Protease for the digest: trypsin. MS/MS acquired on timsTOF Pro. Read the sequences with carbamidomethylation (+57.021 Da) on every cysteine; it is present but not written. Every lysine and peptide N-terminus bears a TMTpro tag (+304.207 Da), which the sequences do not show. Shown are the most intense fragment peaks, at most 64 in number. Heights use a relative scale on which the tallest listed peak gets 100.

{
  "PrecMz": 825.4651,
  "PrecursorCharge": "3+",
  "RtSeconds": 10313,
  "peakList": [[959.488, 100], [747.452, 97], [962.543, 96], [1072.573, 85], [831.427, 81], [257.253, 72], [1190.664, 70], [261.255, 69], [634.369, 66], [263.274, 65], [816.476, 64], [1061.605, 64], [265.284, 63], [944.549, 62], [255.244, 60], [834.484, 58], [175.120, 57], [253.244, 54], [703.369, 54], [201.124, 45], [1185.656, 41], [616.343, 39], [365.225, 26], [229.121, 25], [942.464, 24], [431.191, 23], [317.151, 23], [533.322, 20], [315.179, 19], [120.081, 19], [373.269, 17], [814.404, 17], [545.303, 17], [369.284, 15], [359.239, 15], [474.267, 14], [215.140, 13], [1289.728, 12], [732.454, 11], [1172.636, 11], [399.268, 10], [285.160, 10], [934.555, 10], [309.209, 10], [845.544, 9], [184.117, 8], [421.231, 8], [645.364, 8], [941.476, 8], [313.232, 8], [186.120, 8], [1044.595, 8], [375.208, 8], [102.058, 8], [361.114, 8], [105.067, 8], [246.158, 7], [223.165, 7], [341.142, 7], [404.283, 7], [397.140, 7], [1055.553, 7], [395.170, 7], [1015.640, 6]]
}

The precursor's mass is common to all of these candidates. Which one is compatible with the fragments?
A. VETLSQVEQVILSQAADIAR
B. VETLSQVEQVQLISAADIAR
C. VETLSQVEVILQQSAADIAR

The answer is C. Matches among the b and y ions: 15 for A, 15 for B and 20 for C.

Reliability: almost certain, 99%
Annotation: {"175.120": "y1", "201.124": "int. LS", "215.140": "int. TL", "229.121": "y4-NH3 2+", "246.158": "y2", "359.239": "y3", "404.283": "b1", "474.267": "y4", "533.322": "b2", "545.303": "y5", "616.343": "y6", "634.369": "b3", "703.369": "y7", "747.452": "b4", "814.404": "y8-NH3", "816.476": "b5-H2O", "831.427": "y8", "834.484": "b5", "934.555": "a6", "941.476": "y9-H2O", "942.464": "y9-NH3", "944.549": "b6-H2O", "959.488": "y9", "962.543": "b6", "1044.595": "b7-NH3", "1055.553": "y10-NH3", "1061.605": "b7", "1072.573": "y10", "1172.636": "b8-H2O", "1185.656": "y11", "1190.664": "b8", "1289.728": "b9"}